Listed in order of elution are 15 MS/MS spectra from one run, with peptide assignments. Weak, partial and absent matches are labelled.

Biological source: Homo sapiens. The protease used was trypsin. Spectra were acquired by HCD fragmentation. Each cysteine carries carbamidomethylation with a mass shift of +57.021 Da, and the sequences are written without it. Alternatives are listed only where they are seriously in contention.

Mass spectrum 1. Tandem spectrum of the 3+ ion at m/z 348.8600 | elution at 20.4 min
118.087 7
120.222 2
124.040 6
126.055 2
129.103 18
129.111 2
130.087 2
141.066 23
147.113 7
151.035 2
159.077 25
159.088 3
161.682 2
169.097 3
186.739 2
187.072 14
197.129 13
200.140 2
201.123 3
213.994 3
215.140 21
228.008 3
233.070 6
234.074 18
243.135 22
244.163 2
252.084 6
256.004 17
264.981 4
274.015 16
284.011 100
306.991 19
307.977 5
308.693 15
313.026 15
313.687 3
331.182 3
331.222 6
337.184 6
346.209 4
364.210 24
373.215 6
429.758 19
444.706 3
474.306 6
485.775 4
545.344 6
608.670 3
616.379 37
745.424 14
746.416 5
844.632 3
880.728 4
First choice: GELEAAKQAK
Assignment confidence: strong, 90%
PTMs: none; Calculated mass: 1043.5611 Da; Taxon: Homo sapiens
What each peak is:
mz,ion
129.103,y1-H2O
130.087,y1-NH3
147.113,y1
159.077,a2
187.072,b2
200.140,y2-H2O
201.123,y2-NH3
308.693,y6²⁺
346.209,y3
364.210,y7-H2O²⁺
373.215,y7²⁺
429.758,y8²⁺
474.306,y4
545.344,y5
616.379,y6
745.424,y7

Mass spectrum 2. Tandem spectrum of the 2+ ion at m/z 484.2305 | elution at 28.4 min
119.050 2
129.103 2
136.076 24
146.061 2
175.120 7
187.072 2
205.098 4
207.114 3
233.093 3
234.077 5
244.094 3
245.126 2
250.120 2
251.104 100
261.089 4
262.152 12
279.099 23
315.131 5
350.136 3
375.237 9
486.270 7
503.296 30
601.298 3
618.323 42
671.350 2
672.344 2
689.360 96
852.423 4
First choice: N(deam)YADQISR
Assignment confidence: very strong, 99%
PTMs: deamidation on N1; Calculated mass: 966.4407 Da
What each peak is:
mz,ion
136.076,immonium Y
175.120,y1
187.072,internal-AD
244.094,internal-DQ
245.126,y2-NH3
251.104,a2
261.089,b2-H2O
262.152,y2
279.099,b2
315.131,internal-ADQ
350.136,b3
375.237,y3
486.270,y4-NH3
503.296,y4
601.298,y5-NH3
618.323,y5
671.350,y6-H2O
689.360,y6
852.423,y7

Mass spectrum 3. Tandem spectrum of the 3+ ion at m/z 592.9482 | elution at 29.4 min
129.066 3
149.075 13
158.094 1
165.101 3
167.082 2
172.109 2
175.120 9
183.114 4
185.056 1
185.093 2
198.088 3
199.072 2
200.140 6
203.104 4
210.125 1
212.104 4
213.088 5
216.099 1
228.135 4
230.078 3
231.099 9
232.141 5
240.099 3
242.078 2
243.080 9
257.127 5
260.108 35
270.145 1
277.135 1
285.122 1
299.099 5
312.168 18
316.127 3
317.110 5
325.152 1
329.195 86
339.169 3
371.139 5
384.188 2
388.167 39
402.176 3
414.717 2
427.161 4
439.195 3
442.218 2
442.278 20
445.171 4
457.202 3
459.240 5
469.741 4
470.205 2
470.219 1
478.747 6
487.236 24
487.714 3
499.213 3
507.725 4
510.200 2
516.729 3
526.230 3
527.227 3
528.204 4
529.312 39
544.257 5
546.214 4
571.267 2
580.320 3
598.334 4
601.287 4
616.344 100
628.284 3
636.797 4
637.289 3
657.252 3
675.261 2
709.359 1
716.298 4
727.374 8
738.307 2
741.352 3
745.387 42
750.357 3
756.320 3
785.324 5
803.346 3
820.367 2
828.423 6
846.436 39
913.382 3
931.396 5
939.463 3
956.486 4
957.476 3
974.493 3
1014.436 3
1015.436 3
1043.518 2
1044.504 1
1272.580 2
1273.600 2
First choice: MQQVGGN(deam)SQTESSLPGR
Assignment confidence: very strong, 99%
PTMs: deamidation on N7; Calculated mass: 1775.8108 Da; Taxon: Homo sapiens
What each peak is:
mz,ion
158.094,y1-NH3
165.101,y3²⁺
175.120,y1
198.088,internal-SQ-H2O
200.140,internal-QV-CO
203.104,internal-TE-CO
213.088,internal-TE-H2O
216.099,internal-SQ
228.135,internal-QV
230.078,internal-GGN(deam)
231.099,internal-TE
232.141,y2
243.080,b2-NH3
257.127,internal-QQ
260.108,b2
312.168,y3-NH3
317.110,internal-GGN(deam)S
329.195,y3
371.139,b3-NH3
388.167,b3
414.717,y8-H2O²⁺
442.278,y4
459.240,a4
470.205,b4-NH3
478.747,y9-H2O²⁺
487.236,b4
527.227,b5-NH3
529.312,y5
544.257,b5
598.334,y6-H2O
616.344,y6
636.797,y13-H2O²⁺
637.289,y13-NH3²⁺
727.374,y7-H2O
745.387,y7
750.357,y15-H2O²⁺
785.324,b8-H2O
803.346,b8
828.423,y8-H2O
846.436,y8
913.382,b9-H2O
931.396,b9
956.486,y9-H2O
957.476,y9-NH3
974.493,y9
1014.436,b10-H2O
1015.436,b10-H2O M+1
1043.518,y10-H2O
1044.504,y10-NH3
1272.580,y13-H2O

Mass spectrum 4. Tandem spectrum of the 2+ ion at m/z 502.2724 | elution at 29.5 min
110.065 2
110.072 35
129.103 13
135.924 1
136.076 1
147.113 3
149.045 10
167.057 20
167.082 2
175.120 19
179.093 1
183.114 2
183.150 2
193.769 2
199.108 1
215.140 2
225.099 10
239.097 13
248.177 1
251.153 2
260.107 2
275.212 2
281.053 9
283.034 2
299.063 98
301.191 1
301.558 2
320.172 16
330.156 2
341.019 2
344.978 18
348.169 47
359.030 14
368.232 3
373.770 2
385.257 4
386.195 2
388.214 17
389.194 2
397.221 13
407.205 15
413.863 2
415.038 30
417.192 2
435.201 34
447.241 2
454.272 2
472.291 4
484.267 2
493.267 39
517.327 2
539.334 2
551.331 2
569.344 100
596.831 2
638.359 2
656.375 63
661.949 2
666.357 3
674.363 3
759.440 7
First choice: (pyro)-QVHSPSPLR
Assignment confidence: very strong, 99%
PTMs: cyclisation to pyroglutamate on the N-terminus; Calculated mass: 1002.5247 Da; Taxon: Homo sapiens
What each peak is:
mz,ion
110.072,immonium H
175.120,y1
183.114,a2
225.099,internal-HS
320.172,a3
330.156,b3-H2O
348.169,b3
368.232,y3-NH3
385.257,y3
388.214,y7-H2O²⁺
397.221,y7²⁺
407.205,a4
417.192,b4-H2O
435.201,b4
472.291,y4
493.267,parent-H2O²⁺
551.331,y5-H2O
569.344,y5
638.359,y6-H2O
656.375,y6

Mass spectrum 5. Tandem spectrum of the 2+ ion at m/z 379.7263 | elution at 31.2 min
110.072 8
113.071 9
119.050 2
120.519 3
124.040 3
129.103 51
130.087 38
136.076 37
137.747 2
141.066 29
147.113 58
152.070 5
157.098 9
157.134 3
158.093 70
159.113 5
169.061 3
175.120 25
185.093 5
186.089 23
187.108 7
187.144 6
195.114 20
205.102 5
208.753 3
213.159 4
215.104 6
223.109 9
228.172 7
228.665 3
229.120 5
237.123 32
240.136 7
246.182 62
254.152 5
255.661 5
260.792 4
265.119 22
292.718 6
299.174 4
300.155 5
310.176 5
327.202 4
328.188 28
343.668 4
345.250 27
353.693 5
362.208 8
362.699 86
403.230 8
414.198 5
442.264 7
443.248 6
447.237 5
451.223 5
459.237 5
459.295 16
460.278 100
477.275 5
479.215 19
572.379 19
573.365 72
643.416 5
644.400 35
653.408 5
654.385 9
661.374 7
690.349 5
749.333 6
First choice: NALN(deam)VVK
Assignment confidence: very strong, 99%
PTMs: deamidation on N4; Calculated mass: 757.4334 Da; Taxon: Homo sapiens
What each peak is:
mz,ion
129.103,y1-H2O
130.087,y1-NH3
147.113,y1
158.093,a2
169.061,b2-NH3
186.089,b2
187.108,internal-N(deam)V-CO
215.104,internal-N(deam)V
228.172,y2-H2O
229.120,internal-LN(deam)
246.182,y2
299.174,b3
300.155,internal-ALN(deam)
328.188,internal-LN(deam)V
345.250,y3
414.198,b4
442.264,y4-H2O
443.248,y4-NH3
460.278,y4
573.365,y5
644.400,y6

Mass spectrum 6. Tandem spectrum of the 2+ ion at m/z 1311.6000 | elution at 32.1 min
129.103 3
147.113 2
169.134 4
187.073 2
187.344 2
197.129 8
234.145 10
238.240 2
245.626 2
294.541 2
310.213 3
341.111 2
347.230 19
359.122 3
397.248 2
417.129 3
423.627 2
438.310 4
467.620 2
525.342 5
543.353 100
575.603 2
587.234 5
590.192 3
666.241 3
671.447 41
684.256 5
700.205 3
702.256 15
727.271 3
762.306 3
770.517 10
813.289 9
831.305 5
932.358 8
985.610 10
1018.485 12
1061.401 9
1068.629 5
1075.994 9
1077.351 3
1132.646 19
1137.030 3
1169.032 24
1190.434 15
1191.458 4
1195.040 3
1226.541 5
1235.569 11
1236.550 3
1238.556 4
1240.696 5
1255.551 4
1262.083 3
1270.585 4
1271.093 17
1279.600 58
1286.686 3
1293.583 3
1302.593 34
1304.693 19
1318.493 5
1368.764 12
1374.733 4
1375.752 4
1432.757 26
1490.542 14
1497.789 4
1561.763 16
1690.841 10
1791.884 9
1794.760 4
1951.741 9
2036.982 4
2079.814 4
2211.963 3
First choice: IGDGEDDETEEGAGDM(ox)SQVKPVLSK
Assignment confidence: very strong, 99%
PTMs: oxidation on M16; Calculated mass: 2621.1650 Da; Taxon: Homo sapiens
What each peak is:
mz,ion
129.103,y1-H2O
147.113,y1
169.134,internal-PV-CO
187.073,internal-GE
197.129,internal-PV
234.145,y2
310.213,internal-PVL
347.230,y3
359.122,internal-GDGE
397.248,internal-PVLS
417.129,internal-DGED
438.310,internal-KPVL
525.342,y5-H2O
543.353,y5
587.234,b6
671.447,y6
684.256,b7-H2O
702.256,b7
770.517,y7
813.289,b8-H2O
831.305,b8
932.358,b9
985.610,y9
1018.485,y19²⁺
1061.401,b10
1075.994,y20²⁺
1132.646,y10
1137.030,y22-CH4SO²⁺
1169.032,y22²⁺
1190.434,b11
1195.040,b23²⁺
1226.541,y23²⁺
1238.556,b24²⁺
1240.696,y12-CH4SO
1279.600,parent-CH4SO²⁺
1286.686,y12-H2O
1302.593,parent-H2O²⁺
1304.693,y12
1318.493,b13
1432.757,y14
1490.542,b15
1497.789,y15-CH4SO
1690.841,y16
1791.884,y17
1951.741,b19
2079.814,b20
2211.963,b22-CH4SO

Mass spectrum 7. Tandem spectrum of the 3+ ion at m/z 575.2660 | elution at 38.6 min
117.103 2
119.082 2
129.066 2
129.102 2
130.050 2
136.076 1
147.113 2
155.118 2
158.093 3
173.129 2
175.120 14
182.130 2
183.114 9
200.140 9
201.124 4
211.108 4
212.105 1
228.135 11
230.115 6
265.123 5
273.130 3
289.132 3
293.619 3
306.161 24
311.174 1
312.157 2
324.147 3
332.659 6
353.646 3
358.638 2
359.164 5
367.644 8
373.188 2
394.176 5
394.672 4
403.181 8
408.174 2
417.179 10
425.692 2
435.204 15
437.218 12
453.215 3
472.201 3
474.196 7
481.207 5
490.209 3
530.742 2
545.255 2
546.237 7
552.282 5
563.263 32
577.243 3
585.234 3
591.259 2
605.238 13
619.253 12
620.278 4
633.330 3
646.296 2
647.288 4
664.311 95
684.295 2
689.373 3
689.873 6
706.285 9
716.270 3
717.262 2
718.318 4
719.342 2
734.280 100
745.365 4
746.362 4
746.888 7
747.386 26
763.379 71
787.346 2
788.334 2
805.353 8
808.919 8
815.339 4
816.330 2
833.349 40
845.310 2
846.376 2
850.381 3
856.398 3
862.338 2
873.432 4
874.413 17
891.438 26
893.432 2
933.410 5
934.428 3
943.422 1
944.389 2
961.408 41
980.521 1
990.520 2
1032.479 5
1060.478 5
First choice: DSRN(deam)MEVQVTQEMR
Assignment confidence: very strong, 99%
PTMs: deamidation on N4; Calculated mass: 1722.7665 Da; Taxon: Homo sapiens
What each peak is:
mz,ion
158.093,y1-NH3
173.129,internal-VT-CO
175.120,y1
183.114,internal-VT-H2O
200.140,internal-VQ-CO
201.124,internal-VT
212.105,internal-TQ-H2O
228.135,internal-VQ
230.115,internal-TQ
273.130,y4-H2O²⁺
289.132,y2-NH3
306.161,y2
324.147,y5-NH3²⁺
332.659,y5²⁺
358.638,b6-H2O²⁺
367.644,b6²⁺
373.188,y6-H2O²⁺
408.174,b7-H2O²⁺
417.179,b7²⁺
435.204,y3
437.218,y7-H2O²⁺
472.201,b8-H2O²⁺
474.196,b4
481.207,b8²⁺
490.209,internal-SRN(deam)M
530.742,b9²⁺
545.255,y4-H2O
546.237,y4-NH3
563.263,y4
577.243,a5
605.238,b5
646.296,y5-H2O
647.288,y5-NH3
664.311,y5
706.285,a6
716.270,b6-H2O
734.280,b6
745.365,y6-H2O
763.379,y6
805.353,a7
815.339,b7-H2O
816.330,b7-NH3
833.349,b7
873.432,y7-H2O
874.413,y7-NH3
891.438,y7
933.410,a8
944.389,b8-NH3
961.408,b8
1032.479,a9
1060.478,b9

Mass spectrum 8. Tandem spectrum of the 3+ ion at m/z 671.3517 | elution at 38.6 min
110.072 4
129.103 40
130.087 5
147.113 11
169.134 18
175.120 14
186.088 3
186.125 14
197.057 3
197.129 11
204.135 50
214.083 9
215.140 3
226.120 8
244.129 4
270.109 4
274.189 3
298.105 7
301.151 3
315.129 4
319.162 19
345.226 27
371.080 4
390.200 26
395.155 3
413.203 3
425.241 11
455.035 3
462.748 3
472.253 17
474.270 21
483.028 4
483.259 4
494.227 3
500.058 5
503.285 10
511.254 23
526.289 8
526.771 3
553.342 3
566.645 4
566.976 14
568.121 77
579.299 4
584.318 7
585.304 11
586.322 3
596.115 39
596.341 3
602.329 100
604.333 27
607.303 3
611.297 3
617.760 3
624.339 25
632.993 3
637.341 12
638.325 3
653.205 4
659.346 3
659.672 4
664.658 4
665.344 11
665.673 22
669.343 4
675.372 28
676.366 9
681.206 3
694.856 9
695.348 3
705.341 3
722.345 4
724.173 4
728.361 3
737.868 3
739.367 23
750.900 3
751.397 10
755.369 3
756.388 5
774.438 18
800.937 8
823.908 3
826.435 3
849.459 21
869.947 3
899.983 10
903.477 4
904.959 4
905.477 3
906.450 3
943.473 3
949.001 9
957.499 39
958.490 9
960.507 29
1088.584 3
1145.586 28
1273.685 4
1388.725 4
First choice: (ac)-GDTPVLDKGQGEVATIANGK
Assignment confidence: weak, 60%
Close rivals: anything else, weak, 40%
What each peak is:
mz,ion
129.103,y1-H2O
130.087,y1-NH3
147.113,y1
186.125,y2-H2O
197.057,b2-H2O
204.135,y2
298.105,b3-H2O
301.151,y3-NH3
395.155,b4-H2O
494.227,b5-H2O
586.322,y6-NH3
607.303,b6-H2O
611.297,b12-H2O²⁺
665.344,parent-H2O³⁺
665.673,parent-NH3³⁺
705.341,b14²⁺
722.345,b7-H2O
750.900,y15²⁺
904.959,b18²⁺

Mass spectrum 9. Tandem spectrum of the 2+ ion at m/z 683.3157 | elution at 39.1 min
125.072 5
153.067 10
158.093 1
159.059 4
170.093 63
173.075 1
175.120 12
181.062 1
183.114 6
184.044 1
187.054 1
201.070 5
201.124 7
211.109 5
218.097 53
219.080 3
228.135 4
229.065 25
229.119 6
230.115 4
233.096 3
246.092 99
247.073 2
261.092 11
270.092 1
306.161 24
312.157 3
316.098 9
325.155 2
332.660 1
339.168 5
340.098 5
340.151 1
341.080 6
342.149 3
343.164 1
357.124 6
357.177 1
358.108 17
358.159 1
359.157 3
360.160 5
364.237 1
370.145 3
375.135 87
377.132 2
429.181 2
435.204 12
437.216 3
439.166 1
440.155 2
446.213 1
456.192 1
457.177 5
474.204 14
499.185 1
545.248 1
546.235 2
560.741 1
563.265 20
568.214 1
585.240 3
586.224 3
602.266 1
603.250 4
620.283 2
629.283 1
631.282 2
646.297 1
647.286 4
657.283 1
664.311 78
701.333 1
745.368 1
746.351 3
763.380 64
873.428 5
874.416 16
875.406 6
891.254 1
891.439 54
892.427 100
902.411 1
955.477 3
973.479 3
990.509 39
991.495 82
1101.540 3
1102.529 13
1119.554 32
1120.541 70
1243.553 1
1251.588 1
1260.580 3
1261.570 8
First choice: NMEVQVTQEMR selected as M+1
Assignment confidence: weak, 55%
Close rivals: NMEVQ(deam)VTQEMR, very weak, 35%
The 1 Da shift has two readings: isotope or deamidation.
Taxon: Homo sapiens
What each peak is, assuming the first:
mz,ion
158.093,y1-NH3
175.120,y1
183.114,internal-VT-H2O
201.124,internal-VT
211.109,internal-EV-H2O
218.097,a2
228.135,internal-VQ
229.065,b2-NH3
229.119,internal-EV
230.115,internal-TQ
233.096,internal-ME-CO
246.092,b2
261.092,internal-ME
306.161,y2
332.660,y5²⁺
339.168,internal-EVQ-H2O
342.149,internal-MEV-H2O
357.124,b3-H2O
357.177,internal-EVQ
358.108,b3-NH3
359.157,internal-TQE
360.160,internal-MEV
375.135,b3
435.204,y3
437.216,y7-H2O²⁺
456.192,b4-H2O
457.177,b4-NH3
474.204,b4
545.248,y4-H2O
546.235,y4-NH3
563.265,y4
585.240,b5-NH3
602.266,b5
646.297,y5-H2O
647.286,y5-NH3
664.311,y5
701.333,b6
745.368,y6-H2O
746.351,y6-NH3
763.380,y6
873.428,y7-H2O
874.416,y7-NH3
891.439,y7
973.479,y8-NH3
990.509,y8
1101.540,y9-H2O
1102.529,y9-NH3
1119.554,y9

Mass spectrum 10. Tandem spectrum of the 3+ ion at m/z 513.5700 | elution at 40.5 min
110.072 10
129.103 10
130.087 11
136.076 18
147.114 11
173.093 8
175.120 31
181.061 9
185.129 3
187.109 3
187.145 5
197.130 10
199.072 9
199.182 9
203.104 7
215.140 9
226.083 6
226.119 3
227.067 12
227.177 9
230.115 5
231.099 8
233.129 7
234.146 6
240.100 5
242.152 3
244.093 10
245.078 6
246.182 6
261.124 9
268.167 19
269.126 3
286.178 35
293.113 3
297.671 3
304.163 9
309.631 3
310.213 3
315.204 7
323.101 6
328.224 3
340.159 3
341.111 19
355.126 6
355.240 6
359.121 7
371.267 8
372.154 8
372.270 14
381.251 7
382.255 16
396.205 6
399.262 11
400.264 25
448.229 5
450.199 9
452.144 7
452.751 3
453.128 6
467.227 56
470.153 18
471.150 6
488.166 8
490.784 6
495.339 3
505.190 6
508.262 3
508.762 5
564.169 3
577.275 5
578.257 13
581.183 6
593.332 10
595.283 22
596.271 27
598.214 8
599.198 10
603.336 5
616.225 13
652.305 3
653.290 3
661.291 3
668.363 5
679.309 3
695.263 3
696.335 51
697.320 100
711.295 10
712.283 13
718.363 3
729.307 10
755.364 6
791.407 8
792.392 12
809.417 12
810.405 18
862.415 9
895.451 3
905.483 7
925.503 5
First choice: EDNEQLLTQYER selected as M+1
Assignment confidence: weak, 60%
Close rivals: EDNEQLLTQ(deam)YER, very weak, 25%
Taxon: Homo sapiens
What each peak is, assuming the first:
mz,ion
136.076,immonium Y
175.120,y1
227.067,b2-H2O
245.078,b2
304.163,y2
310.213,internal-LLT-H2O
328.224,internal-LLT
340.159,y5-NH3²⁺
341.111,b3-H2O
359.121,b3
372.154,internal-NEQ
396.205,y6-H2O²⁺
450.199,y3-NH3
452.751,y7-H2O²⁺
467.227,y3
470.153,b4-H2O
488.166,b4
577.275,y4-H2O
578.257,y4-NH3
595.283,y4
598.214,b5-H2O
599.198,b5-NH3
616.225,b5
679.309,y5-NH3
696.335,y5
711.295,b6-H2O
712.283,b6-NH3
729.307,b6
791.407,y6-H2O
792.392,y6-NH3
809.417,y6
905.483,y7-NH3

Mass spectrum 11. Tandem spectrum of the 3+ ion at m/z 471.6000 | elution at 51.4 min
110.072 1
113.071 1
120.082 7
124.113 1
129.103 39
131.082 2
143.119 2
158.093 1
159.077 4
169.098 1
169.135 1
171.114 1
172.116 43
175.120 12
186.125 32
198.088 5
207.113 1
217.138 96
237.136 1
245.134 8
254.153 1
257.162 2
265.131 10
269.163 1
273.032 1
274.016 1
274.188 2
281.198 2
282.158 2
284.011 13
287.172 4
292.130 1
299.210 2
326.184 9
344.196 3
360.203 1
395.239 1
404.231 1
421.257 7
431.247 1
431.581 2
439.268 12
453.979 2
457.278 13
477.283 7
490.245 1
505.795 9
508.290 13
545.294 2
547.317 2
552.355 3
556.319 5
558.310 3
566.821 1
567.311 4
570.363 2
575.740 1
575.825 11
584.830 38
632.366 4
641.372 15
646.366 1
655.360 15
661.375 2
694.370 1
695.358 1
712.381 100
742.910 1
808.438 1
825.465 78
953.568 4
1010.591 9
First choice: MLGTGKLGFSFVR
Assignment confidence: very strong, 99%
PTMs: none; Calculated mass: 1411.7646 Da
What each peak is:
mz,ion
120.082,immonium F
131.082,internal-GT-CO
143.119,internal-LG-CO
158.093,y1-NH3
159.077,internal-GT
171.114,internal-LG
175.120,y1
186.125,internal-GK
217.138,a2
245.134,b2
257.162,y2-NH3
269.163,internal-TGK-H2O
274.188,y2
287.172,internal-TGK
292.130,internal-GFS
299.210,internal-GKL
344.196,internal-GTGK
404.231,y3-NH3
421.257,y3
477.283,y8²⁺
505.795,y9²⁺
508.290,y4
547.317,y10-H2O²⁺
556.319,y10²⁺
575.825,y11-H2O²⁺
584.830,y11²⁺
632.366,y12-H2O²⁺
641.372,y12²⁺
655.360,y5
694.370,y6-H2O
695.358,y6-NH3
712.381,y6
808.438,y7-NH3
825.465,y7
953.568,y8
1010.591,y9

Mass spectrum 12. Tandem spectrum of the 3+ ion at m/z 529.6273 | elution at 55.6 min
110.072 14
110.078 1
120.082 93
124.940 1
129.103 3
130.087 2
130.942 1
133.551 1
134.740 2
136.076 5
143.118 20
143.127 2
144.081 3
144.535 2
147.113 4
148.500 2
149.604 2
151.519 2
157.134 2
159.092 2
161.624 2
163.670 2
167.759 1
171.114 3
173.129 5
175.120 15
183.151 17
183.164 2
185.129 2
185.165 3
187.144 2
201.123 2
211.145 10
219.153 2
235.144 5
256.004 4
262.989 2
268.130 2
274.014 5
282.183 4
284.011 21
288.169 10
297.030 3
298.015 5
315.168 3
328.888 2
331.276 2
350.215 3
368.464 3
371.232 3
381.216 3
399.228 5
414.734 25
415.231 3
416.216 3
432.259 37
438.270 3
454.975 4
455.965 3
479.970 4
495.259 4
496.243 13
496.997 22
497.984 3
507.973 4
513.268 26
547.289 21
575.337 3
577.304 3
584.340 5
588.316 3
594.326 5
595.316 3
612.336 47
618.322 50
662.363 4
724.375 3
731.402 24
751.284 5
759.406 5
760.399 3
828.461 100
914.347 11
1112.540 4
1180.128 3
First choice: PTSLNVFPLADGTVR
Assignment confidence: very strong, 99%
PTMs: none; Calculated mass: 1585.8464 Da; Taxon: Homo sapiens
What each peak is:
mz,ion
120.082,immonium F
157.134,internal-LA-CO
171.114,a2
173.129,internal-SL-CO
175.120,y1
183.151,internal-PL-CO
185.129,internal-LA
201.123,internal-SL
211.145,internal-PL
268.130,b3-H2O
282.183,internal-PLA
315.168,internal-SLN
371.232,a4
381.216,b4-H2O
399.228,b4
414.734,y8²⁺
415.231,y4-NH3
416.216,internal-TSLN
432.259,y4
495.259,b5-H2O
496.243,b5-NH3
513.268,b5
547.289,y5
584.340,a6
594.326,b6-H2O
595.316,b6-NH3
612.336,b6
618.322,y6
731.402,y7
759.406,b7
828.461,y8

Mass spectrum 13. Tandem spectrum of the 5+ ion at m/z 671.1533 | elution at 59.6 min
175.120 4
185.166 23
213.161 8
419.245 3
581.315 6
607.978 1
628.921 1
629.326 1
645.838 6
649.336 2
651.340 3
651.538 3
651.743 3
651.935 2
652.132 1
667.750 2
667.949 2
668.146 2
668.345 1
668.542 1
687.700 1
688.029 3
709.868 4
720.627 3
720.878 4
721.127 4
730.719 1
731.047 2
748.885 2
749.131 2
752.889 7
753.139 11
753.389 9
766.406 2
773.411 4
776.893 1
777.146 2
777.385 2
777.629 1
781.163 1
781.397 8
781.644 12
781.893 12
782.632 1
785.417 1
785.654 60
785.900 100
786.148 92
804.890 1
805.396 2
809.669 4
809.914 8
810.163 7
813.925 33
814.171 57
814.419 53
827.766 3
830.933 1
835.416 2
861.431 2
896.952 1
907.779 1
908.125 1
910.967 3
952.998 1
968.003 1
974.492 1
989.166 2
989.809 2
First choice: VLMERNQYKERLMELQEAVRWTEMIR
Assignment confidence: strong, 90%
PTMs: none; Calculated mass: 3350.7050 Da
What each peak is:
mz,ion
175.120,y1
185.166,a2
213.161,b2
419.245,y3
581.315,y9²⁺
645.838,y10²⁺
649.336,y5
651.340,y25⁵⁺
651.538,y25⁵⁺ M+1
651.743,y25⁵⁺ M+2
667.750,parent-NH3⁵⁺
667.949,parent-NH3⁵⁺ M+1
668.146,parent-NH3⁵⁺ M+2
668.345,parent-NH3⁵⁺ M+3
687.700,y16³⁺
688.029,b16³⁺
709.868,y11²⁺
730.719,y17³⁺
731.047,b17³⁺
766.406,y12²⁺
773.411,y18³⁺
827.766,y19³⁺
830.933,y13²⁺
835.416,y6
910.967,b14²⁺
952.998,y15²⁺
974.492,y7-NH3

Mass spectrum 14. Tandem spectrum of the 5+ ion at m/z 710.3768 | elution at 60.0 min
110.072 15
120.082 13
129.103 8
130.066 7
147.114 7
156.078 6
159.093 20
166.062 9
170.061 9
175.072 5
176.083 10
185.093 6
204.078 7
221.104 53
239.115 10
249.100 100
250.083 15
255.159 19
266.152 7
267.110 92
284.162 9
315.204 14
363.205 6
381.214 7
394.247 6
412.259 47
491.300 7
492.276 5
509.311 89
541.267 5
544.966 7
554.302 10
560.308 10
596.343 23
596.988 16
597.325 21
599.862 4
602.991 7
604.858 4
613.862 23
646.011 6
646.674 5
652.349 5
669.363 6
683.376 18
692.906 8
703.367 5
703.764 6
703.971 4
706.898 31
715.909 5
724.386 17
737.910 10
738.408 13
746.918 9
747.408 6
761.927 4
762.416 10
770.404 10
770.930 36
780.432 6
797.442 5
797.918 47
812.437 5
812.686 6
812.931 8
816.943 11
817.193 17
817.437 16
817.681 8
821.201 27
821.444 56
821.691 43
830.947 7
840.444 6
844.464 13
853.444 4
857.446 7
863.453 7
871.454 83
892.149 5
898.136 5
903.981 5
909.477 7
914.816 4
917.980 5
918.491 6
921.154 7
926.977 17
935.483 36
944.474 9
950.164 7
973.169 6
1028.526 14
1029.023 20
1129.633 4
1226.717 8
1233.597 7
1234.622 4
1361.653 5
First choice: EHPSVQEKKKSTIWQFFSRLFSSSSSPPPAK
Assignment confidence: very strong, 99%
PTMs: none; Calculated mass: 3546.8260 Da; Taxon: Homo sapiens
What each peak is:
mz,ion
110.072,immonium H
120.082,immonium F
129.103,y1-H2O
147.114,y1
159.093,immonium W
175.072,internal-SS
185.093,internal-PS
239.115,a2
249.100,b2-H2O
255.159,y5²⁺
266.152,internal-PPA
267.110,b2
284.162,internal-PSV
315.204,y3
363.205,internal-PPPA
394.247,y4-H2O
412.259,y4
509.311,y5
541.267,internal-PSVQE
560.308,b14³⁺
596.343,y6
602.991,b15³⁺
669.363,internal-PSVQEK
683.376,y7
724.386,y14²⁺
737.910,b13-H2O²⁺
738.408,b13-NH3²⁺
746.918,b13²⁺
770.404,y8
797.918,y15²⁺
830.947,b14-H2O²⁺
857.446,y9
871.454,y16²⁺
903.981,b15²⁺
926.977,y17-NH3²⁺
935.483,y17²⁺
944.474,y10
1028.526,y18²⁺
1029.023,y18²⁺ M+1

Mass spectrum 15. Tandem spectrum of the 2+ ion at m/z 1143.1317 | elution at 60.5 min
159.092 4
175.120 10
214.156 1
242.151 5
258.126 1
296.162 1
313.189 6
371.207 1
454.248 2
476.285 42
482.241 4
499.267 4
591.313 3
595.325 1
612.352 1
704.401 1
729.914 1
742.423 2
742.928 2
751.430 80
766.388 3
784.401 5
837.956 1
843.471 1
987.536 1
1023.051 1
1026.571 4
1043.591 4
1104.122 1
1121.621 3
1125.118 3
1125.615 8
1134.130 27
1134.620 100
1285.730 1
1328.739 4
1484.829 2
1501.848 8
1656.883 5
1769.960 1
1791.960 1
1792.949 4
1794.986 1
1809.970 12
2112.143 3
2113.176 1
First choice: QLAWIGDGVWVSIRLDSTLR
Assignment confidence: strong, 90%
PTMs: none; Calculated mass: 2284.2328 Da; Taxon: Homo sapiens
What each peak is:
mz,ion
159.092,immonium W
175.120,y1
214.156,a2
242.151,b2
258.126,internal-AW
296.162,b3-NH3
313.189,b3
371.207,internal-LAW
476.285,y4
482.241,b4-NH3
499.267,b4
591.313,y5
595.325,b5-NH3
612.352,b5
704.401,y6
742.423,y13-H2O²⁺
742.928,y13-H2O²⁺ M+1
751.430,y13²⁺
766.388,b7-H2O
784.401,b7
843.471,y7-NH3
1043.591,y9-NH3
1134.130,parent-H2O²⁺
1134.620,parent-NH3²⁺
1328.739,y11-NH3
1484.829,y13-NH3
1501.848,y13
1656.883,y15-NH3
1769.960,y16-NH3
1791.960,b16-H2O
1792.949,b16-NH3
1809.970,b16